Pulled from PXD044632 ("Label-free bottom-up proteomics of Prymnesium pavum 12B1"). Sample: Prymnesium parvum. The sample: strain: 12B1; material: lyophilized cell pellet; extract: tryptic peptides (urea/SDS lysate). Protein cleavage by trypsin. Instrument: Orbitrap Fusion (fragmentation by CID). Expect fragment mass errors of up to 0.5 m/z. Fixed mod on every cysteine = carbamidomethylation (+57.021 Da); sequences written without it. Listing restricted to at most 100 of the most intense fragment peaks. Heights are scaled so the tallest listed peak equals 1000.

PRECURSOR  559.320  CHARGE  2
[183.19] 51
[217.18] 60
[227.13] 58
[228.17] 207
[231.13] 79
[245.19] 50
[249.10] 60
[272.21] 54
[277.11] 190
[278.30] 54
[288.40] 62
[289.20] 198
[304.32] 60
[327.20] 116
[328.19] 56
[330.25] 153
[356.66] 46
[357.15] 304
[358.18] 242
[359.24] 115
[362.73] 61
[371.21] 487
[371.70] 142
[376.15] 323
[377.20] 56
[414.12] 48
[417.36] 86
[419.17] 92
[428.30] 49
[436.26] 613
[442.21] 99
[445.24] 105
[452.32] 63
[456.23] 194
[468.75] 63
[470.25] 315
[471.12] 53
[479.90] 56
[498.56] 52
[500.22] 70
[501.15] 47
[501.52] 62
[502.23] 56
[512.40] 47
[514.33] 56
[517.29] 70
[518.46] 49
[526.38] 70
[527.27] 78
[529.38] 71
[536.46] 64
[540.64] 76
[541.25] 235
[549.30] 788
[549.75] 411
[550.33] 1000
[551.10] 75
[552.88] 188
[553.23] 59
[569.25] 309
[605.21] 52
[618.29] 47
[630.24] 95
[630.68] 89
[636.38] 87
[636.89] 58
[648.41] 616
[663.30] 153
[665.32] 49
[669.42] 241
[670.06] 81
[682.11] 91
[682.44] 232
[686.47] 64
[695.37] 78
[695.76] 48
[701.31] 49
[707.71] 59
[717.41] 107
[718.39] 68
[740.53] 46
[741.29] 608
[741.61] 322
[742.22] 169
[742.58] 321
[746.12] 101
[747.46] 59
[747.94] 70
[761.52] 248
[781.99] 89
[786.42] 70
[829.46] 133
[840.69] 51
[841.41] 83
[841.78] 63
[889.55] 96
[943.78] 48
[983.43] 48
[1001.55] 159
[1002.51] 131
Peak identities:
272.21,y2-NH3+
289.20,y2+
357.15,b3+
419.17,y3-NH3+
436.26,y3+
445.24,y7++
452.32,b4-H2O+
470.25,b4+
471.12,b4+ iso1
549.30,y4+
550.33,prec-H2O++
569.25,b5+
648.41,y5+
665.32,b6-NH3+
682.44,b6+
761.52,y6+
829.46,b7+
889.55,y7+
Peptide candidates:
1. IDQIVLFNR	secure, 99%
Chemical formula: C51H84N14O14
Explained intensity: 37%
Protein: Clp R domain-containing protein (AB1Y20_018115, A0AB34JNW9)
Species: Prymnesium parvum
Measured neutral mass: 1116.625 Da
Residues whose order the peaks leave open: I1-D2, N8-R9